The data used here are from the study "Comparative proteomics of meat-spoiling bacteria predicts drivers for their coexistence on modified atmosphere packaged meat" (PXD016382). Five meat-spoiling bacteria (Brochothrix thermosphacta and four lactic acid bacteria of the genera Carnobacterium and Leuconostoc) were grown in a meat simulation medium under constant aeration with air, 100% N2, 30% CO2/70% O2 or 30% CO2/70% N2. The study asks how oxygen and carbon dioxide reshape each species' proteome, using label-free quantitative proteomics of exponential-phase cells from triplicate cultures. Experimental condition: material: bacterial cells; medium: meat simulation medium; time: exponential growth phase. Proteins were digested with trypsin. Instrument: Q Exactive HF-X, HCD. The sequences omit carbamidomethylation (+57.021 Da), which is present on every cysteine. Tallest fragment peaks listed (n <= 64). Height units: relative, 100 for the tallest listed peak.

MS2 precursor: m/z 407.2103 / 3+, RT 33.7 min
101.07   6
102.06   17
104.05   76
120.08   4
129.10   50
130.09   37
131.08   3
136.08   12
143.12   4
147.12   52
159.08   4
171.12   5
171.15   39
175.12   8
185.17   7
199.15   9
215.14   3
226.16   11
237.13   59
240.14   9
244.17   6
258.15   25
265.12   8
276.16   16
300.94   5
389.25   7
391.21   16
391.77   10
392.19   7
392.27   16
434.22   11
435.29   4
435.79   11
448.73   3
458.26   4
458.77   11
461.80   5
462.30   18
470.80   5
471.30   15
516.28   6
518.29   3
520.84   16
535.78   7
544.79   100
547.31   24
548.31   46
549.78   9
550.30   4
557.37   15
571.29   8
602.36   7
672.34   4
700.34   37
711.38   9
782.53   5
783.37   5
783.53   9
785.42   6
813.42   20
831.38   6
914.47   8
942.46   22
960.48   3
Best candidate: MGDRLEEIEK
Reliability: confident, 99%
Could also be: none in contention
Molecular formula: C50H86N14O19S
Precursor error: +14.4 ppm
Bond coverage: 7 of 9
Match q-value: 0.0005
Precursor neutral mass: 1218.609 Da
Stretches of unproven order: R4-E6
Peak identities:
102.06,imm E
104.05,imm M
129.10,y1-H2O
130.09,y1-NH3
147.12,y1
258.15,y2-H2O
276.16,y2
389.25,y3
458.77,y7^2
516.28,y8^2
518.29,y4
535.78,y9-H2O^2
544.79,y9^2
831.38,b7